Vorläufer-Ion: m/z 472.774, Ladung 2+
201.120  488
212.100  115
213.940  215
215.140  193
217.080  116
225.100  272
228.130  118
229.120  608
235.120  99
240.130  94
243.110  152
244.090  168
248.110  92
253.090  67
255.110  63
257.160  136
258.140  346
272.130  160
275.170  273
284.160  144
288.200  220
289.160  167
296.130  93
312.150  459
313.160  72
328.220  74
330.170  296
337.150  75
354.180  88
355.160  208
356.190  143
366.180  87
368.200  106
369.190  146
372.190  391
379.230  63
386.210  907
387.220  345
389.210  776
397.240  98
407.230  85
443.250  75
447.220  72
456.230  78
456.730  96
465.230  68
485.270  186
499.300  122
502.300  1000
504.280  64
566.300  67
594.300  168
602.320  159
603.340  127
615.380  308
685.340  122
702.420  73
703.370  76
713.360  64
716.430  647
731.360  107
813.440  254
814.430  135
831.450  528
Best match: IDTIINQK (confidence 99%)
Measured neutral mass: 943.533 Da | Residues the ladder does not order: Q7-K8
Identified fragments: 275.17 y2 | 389.21 y3 | 502.30 y4 | 615.38 y5 | 716.43 y6 | 831.45 y7 | 229.12 b2 | 330.17 b3 | 443.25 b4 | 257.16 y2-H2O | 258.14 y2-NH3 | 372.19 y3-NH3 | 485.27 y4-NH3 | 813.44 y7-H2O | 814.43 y7-NH3 | 407.23 y7-H2O^2 | 312.15 b3-H2O | 201.12 a2 | 215.14 internal-TI | 217.08 internal-DT | 243.11 internal-NQ | 356.19 internal-INQ

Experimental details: Species: Rattus norvegicus. The study compares the hepatotoxicity of 3-n-butylphthalide and its major metabolites in primary human and rat hepatocytes, and maps covalent protein adducts formed by the reactive metabolite 3-OH-NBP. It also tests whether glutathione or N-acetylcysteine reduces these adducts. The single deposited run appears to be a control sample from rat hepatocytes. Digestion enzyme: trypsin. The data come from Q Exactive HF-X.